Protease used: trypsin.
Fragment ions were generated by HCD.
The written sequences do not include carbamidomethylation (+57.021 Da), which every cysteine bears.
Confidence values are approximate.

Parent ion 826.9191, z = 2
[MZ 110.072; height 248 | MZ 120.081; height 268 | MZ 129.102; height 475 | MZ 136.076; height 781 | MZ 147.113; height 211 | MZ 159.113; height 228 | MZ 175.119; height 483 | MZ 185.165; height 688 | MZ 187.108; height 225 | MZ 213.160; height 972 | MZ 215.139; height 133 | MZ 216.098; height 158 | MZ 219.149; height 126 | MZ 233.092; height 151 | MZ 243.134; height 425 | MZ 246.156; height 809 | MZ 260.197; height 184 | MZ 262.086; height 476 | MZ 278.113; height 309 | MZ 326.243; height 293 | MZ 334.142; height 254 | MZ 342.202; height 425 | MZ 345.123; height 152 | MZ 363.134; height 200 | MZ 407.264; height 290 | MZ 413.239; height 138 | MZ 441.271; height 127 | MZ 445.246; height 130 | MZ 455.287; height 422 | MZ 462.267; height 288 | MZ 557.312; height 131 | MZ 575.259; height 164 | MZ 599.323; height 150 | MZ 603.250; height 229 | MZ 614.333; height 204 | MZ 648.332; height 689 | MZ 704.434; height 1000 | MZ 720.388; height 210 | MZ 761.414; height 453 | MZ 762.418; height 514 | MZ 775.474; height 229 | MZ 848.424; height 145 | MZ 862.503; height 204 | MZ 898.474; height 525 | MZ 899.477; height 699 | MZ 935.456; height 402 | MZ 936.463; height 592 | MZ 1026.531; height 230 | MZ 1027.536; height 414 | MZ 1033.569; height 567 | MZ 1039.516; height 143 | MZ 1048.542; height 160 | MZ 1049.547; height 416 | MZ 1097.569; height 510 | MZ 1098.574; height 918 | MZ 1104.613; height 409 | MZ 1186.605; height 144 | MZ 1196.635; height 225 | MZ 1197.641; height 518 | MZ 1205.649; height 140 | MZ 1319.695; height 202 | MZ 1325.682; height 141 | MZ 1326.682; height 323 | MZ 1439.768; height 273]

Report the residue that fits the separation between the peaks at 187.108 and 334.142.
The residue matching the gap of 147.034 is methionine (M) with oxidation, residue mass 147.035.

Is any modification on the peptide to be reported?
Yes, it has oxidation on M3.

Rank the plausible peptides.
SVM(ox)NTAGNSAPSLFLK (very high, 99%)

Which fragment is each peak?
y1	147.113
y2	260.197
y3	407.264
y6	704.434
y7	775.474
y8	862.503
y10	1033.569
y11	1104.613
y12	1205.649
y13	1319.695
b2	187.108
b3	334.142
y1-H2O	129.102
b6-NH3	603.250
a2	159.113
internal M(ox)NT-H2O	345.123
internal M(ox)NT	363.134
internal PSLF	445.246
imm F	120.081
Likely interfering peptide: LVLEVAQHLGESTVR/2 at m/z 825.96, with y1 175.119, b2 213.160, b3 326.243, b4 455.287, y4 462.267, y6 648.332, y7 761.414, y8 898.474, y9 1026.531, y10 1097.569, y11 1196.635, y12 1325.682